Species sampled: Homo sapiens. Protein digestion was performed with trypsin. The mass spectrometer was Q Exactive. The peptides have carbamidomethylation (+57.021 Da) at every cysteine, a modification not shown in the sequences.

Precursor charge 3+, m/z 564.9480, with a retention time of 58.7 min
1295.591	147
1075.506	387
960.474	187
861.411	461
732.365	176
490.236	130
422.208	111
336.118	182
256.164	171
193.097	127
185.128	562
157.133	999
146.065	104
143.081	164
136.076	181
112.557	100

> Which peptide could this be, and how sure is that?
ALAAAGYDVEK(gg)NNSR, probability 99%

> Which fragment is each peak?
[(136.076, "Y immonium"), (143.081, "int(AA)"), (157.133, "a2"), (185.128, "b2"), (256.164, "b3"), (336.118, "int(GYD)"), (422.208, "y6-H2O(2+)"), (490.236, "y4"), (732.365, "y5"), (861.411, "y6"), (960.474, "y7"), (1075.506, "y8"), (1295.591, "y10")]

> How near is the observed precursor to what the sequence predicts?
Theoretical m/z 564.9482; mass error -0.3 ppm.

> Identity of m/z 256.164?
The peak at m/z 256.164 belongs to b3, i.e. the first 3 residues (ALA), charge 1+.